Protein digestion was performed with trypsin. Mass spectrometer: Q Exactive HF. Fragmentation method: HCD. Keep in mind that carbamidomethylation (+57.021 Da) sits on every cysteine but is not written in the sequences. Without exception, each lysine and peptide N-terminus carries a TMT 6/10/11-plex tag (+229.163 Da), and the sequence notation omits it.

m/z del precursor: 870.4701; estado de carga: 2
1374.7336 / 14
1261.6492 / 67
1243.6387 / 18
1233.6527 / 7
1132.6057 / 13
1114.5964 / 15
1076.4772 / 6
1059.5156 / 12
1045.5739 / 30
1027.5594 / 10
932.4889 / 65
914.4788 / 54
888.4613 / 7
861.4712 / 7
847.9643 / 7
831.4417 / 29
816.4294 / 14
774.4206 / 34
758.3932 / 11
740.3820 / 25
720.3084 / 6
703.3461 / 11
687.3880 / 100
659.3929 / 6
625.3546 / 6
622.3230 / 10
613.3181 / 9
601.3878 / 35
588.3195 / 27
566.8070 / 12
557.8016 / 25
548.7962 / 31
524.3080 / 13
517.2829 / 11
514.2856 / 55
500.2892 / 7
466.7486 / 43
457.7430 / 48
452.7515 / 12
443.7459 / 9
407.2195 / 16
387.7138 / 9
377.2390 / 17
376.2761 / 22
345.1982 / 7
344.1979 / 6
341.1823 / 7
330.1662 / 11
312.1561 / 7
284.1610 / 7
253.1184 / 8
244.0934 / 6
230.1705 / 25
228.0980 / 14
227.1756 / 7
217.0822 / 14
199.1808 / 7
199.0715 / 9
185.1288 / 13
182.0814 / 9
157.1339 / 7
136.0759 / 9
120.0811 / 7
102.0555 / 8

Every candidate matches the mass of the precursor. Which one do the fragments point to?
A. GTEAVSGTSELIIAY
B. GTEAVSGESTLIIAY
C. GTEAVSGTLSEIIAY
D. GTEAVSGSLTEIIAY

(C)

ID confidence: 0.99
Fragment assignments: 102.0555 immonium E, 136.0759 immonium Y, 157.1339 internal-IA-CO, 182.0814 y1, 185.1288 internal-IA, 199.0715 internal-SE-H2O, 199.1808 internal-II-CO, 217.0822 internal-SE, 227.1756 internal-II, 230.1705 intact tag, 253.1184 y2, 312.1561 internal-LSE-H2O, 330.1662 internal-LSE, 517.2829 b3, 588.3195 b4, 659.3929 a5, 687.3880 b5, 774.4206 b6, 831.4417 b7, 914.4788 b8-H2O, 932.4889 b8, 1027.5594 b9-H2O, 1045.5739 b9, 1114.5964 b10-H2O, 1132.6057 b10, 1233.6527 a11, 1243.6387 b11-H2O, 1261.6492 b11, 1374.7336 b12